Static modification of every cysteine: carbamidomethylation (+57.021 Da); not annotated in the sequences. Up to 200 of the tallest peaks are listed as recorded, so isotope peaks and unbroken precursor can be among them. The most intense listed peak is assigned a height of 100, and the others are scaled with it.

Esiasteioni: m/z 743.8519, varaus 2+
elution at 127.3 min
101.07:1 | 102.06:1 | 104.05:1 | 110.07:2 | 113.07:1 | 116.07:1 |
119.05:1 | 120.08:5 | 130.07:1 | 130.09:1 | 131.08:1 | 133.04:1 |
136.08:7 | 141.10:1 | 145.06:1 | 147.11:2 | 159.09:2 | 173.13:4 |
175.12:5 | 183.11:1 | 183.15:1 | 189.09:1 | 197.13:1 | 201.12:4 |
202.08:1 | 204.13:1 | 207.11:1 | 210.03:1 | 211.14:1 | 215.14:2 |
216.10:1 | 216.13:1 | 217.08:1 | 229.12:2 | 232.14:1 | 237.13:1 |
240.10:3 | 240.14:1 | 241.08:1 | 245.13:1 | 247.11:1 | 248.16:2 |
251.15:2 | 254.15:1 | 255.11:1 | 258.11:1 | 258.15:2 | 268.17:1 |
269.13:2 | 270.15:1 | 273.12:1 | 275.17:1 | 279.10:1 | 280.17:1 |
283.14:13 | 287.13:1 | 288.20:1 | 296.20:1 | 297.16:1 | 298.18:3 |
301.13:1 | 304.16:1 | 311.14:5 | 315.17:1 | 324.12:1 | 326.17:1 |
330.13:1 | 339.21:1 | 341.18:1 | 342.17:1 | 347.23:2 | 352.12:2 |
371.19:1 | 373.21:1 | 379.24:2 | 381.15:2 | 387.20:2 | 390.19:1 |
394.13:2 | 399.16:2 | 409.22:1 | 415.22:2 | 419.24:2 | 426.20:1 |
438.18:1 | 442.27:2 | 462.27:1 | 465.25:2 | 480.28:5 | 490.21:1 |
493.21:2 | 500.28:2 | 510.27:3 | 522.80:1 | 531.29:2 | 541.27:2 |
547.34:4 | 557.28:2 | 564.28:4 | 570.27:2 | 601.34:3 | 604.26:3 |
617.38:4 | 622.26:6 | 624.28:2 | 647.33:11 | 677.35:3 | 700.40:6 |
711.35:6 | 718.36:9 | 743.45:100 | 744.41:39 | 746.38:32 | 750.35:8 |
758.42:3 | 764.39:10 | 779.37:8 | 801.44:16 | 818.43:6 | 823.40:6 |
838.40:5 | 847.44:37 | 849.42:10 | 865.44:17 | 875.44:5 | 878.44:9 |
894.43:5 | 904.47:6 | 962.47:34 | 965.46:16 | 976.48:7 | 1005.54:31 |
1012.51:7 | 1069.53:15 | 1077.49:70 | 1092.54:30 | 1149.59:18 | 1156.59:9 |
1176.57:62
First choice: FYVDDTPTELMR
Chance of being right: 0.99
Mods: none
Elemental formula: C66H99N15O22S
Theoretical neutral mass: 1485.6810 Da
Mass error: +5.6 ppm
Matched intensity: 34%
Backbone bonds with an ion: 7 of 11
Residues the ladder does not order: F1-Y2, P7-E9, L10-M11
Interpreted peaks: immonium E = 102.06 | immonium M = 104.05 | immonium F = 120.08 | immonium Y = 136.08 | y1 = 175.12 | internal-DT-CO = 189.09 | internal-DT = 217.08 | a2 = 283.14 | b2 = 311.14 | internal-VDD = 330.13 | y7-H2O 2+ = 415.22 | y3 = 419.24 | b5-H2O = 622.26 | y6 = 746.38 | y7 = 847.44 | y8 = 962.47 | y9 = 1077.49 | y10 = 1176.57

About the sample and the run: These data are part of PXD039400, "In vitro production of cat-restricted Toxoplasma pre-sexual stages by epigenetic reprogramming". The study's record names Homo sapiens and Toxoplasma gondii RH. Conditions of this sample: strain: RH AP2XII-1 mAID / AP2XI-2 mAID; material: infected human foreskin fibroblast cells; genotype: AP2XII-1 and AP2XI-2 conditional double knockdown (auxin-inducible degron); treatment: indole-3-acetic acid (AP2 depletion); time: 48 h; medium: DMEM with 10% fetal bovine serum. The peptides come from proteins digested with trypsin. For these measurements the instrument was Q Exactive HF.